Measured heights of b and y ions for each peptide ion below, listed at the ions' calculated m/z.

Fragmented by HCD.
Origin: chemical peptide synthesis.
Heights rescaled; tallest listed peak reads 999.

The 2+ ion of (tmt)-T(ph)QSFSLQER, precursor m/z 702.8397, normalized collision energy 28
175.119 = 999 "y1"
304.162 = 150 "y2"
411.184 = 989 "b1"
432.220 = 150 "y3"
539.243 = 150 "b2"
545.304 = 140 "y4"
626.275 = 80 "b3"
632.336 = 410 "y5"
773.343 = 100 "b4"
779.405 = 200 "y6"
860.375 = 60 "b5"
866.437 = 290 "y7"
973.459 = 60 "b6"
994.495 = 649 "y8"
1101.518 = 100 "b7"
1230.561 = 150 "b8"

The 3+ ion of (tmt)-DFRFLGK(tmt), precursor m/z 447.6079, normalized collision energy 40
324.687 = 210 "b3^2+"
345.197 = 809 "b1"
376.276 = 170 "y1"
398.221 = 20 "b4^2+"
425.279 = 30 "y5^2+"
433.297 = 999 "y2"
454.763 = 20 "b5^2+"
483.274 = 20 "b6^2+"
492.266 = 539 "b2"
498.813 = 669 "y6^2+"
546.381 = 370 "y3"
648.367 = 20 "b3"
693.450 = 270 "y4"
965.541 = 20 "b6"

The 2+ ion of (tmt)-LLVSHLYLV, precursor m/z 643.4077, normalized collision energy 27
231.170 = 30 "y2"
390.252 = 380 "b5^2+"
394.234 = 30 "y3"
446.795 = 749 "b6^2+"
507.318 = 10 "y4"
528.326 = 999 "b7^2+"
555.407 = 20 "b3"
584.868 = 549 "b8^2+"
642.439 = 40 "b4"
779.498 = 80 "b5"
892.582 = 80 "b6"

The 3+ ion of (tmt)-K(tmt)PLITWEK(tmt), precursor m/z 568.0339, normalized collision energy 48
294.218 = 739 "b1^2+"
342.744 = 460 "b2^2+"
376.276 = 999 "y1"
399.286 = 759 "b3^2+"
455.828 = 210 "b4^2+"
505.318 = 809 "y2"
587.428 = 859 "b1"
684.481 = 120 "b2"
691.398 = 380 "y3"
792.445 = 420 "y4"
797.565 = 240 "b3"
905.529 = 70 "y5"
910.649 = 60 "b4"
1011.697 = 30 "b5"
1018.613 = 30 "y6"
1115.666 = 110 "y7"

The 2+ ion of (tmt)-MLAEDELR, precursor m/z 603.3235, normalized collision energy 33
175.119 = 490 "y1"
288.203 = 999 "y2"
361.211 = 270 "b1"
417.246 = 649 "y3"
474.295 = 210 "b2"
532.273 = 170 "y4"
545.332 = 180 "b3"
661.315 = 70 "y5"
674.374 = 250 "b4"
732.352 = 140 "y6"
789.401 = 809 "b5"
845.436 = 270 "y7"
918.444 = 789 "b6"
1031.528 = 130 "b7"

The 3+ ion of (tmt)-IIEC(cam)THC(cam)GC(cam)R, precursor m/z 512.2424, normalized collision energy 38
175.119 = 150 "y1"
335.150 = 40 "y2"
343.254 = 410 "b1"
345.134 = 320 "y5^2+"
392.171 = 370 "y3"
395.658 = 50 "y6^2+"
456.338 = 460 "b2"
475.673 = 50 "y7^2+"
492.263 = 50 "b6^2+"
540.194 = 30 "y8^2+"
552.202 = 999 "y4"
572.278 = 30 "b7^2+"
585.381 = 539 "b3"
596.736 = 50 "y9^2+"
600.789 = 20 "b8^2+"
689.261 = 360 "y5"
745.412 = 200 "b4"
790.308 = 110 "y6"
846.459 = 150 "b5"
950.339 = 50 "y7"
1079.382 = 50 "y8"
1192.466 = 30 "y9"

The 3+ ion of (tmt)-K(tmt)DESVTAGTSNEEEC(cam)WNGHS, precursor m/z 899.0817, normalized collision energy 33
243.109 = 699 "y2"
300.130 = 480 "y3"
351.731 = 799 "b2^2+"
414.173 = 420 "y4"
416.252 = 480 "b3^2+"
459.768 = 699 "b4^2+"
509.303 = 819 "b5^2+"
559.827 = 989 "b6^2+"
595.345 = 999 "b7^2+"
600.253 = 270 "y5"
623.856 = 659 "b8^2+"
674.380 = 709 "b9^2+"
702.455 = 240 "b2"
717.896 = 430 "b10^2+"
760.283 = 360 "y6"
774.917 = 490 "b11^2+"
839.438 = 909 "b12^2+"
889.326 = 180 "y7"
903.960 = 689 "b13^2+"
918.530 = 190 "b4"
968.481 = 729 "b14^2+"
1017.598 = 270 "b5"
1048.496 = 370 "b15^2+"
1118.646 = 140 "b6"
1189.683 = 190 "b7"
1198.557 = 260 "b17^2+"
1227.068 = 210 "b18^2+"
1246.704 = 140 "b8"
1348.486 = 140 "y11"